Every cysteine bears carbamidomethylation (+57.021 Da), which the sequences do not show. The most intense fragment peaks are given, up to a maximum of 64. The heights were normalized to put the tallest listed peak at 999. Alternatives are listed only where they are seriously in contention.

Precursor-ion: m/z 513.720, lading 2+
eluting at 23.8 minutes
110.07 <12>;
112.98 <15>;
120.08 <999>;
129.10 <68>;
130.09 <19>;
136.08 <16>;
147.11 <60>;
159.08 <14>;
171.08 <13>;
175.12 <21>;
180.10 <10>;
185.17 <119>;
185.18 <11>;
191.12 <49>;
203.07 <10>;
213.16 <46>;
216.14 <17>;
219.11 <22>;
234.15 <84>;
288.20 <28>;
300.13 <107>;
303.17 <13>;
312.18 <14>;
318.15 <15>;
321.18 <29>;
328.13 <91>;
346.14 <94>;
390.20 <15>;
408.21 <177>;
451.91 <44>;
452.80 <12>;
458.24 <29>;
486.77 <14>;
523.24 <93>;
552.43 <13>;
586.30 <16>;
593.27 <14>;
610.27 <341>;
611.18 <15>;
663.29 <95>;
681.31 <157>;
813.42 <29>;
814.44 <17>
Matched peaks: 147.11 y1+; 234.15 y2+; 321.18 y3+; 408.21 y4+; 523.24 y5+; 610.27 y6+; 681.31 y7+; 346.14 b3+; 129.10 y1-H2O+; 130.09 y1-NH3+; 216.14 y2-H2O+; 303.17 y3-H2O+; 390.20 y4-H2O+; 663.29 y7-H2O+; 328.13 b3-H2O+; 171.08 a2+; 318.15 a3+; 159.08 int AS; 191.12 int FA-CO; 203.07 int SD; 219.11 int FA; 120.08 immonium F
Call: (-17.03)-QSFASDSSSK
Confidence: 0.90
Other possibilities: none in contention
PTMs: cyclisation to pyroglutamate on the N-terminus
Calculated mass: 1025.4302 Da
Species: Homo sapiens
Order not shown by the fragments: Q1-F3

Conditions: Organism: Homo sapiens. Proteolysis was carried out with trypsin. Fragmentation technique: HCD.